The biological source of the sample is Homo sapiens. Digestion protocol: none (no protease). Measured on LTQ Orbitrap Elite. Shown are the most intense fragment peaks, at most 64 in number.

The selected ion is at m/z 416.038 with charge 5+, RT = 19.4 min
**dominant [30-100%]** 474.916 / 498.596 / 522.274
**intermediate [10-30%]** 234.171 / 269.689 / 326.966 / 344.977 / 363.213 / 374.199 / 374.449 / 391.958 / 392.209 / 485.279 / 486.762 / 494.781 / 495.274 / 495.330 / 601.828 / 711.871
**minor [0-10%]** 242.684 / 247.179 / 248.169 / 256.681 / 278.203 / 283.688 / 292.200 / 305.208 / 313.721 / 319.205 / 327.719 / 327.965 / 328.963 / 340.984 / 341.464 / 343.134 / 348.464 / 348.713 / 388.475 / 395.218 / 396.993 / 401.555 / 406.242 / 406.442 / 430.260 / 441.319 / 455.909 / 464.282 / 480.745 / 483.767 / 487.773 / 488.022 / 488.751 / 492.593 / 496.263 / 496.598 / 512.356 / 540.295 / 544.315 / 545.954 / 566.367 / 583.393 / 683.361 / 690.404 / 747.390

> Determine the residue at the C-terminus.
Lysine (K).

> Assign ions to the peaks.
b5-17^2 at 248.169, b5^2 at 256.681, b6-17^2 at 283.688, b6^2 at 292.200, b7-17^2 at 319.205, b7^2 at 327.719, y9^3 at 363.213, y10^3 at 401.555, y7^2 at 430.260, b4 at 441.319, y11^3 at 455.909, y12^3 at 474.916, b10-17^2 at 486.762, y8^2 at 494.781, b10^2 at 495.274, b5-17 at 495.330, y13^3 at 498.596, b5 at 512.356, y14^3 at 522.274, y9^2 at 544.315, y15^3 at 545.954, b6-17 at 566.367, b6 at 583.393, y10^2 at 601.828, y11^2 at 683.361, y12^2 at 711.871, y13^2 at 747.390

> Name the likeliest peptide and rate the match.
KKALAAAGYDVEKNNSRIK - 99%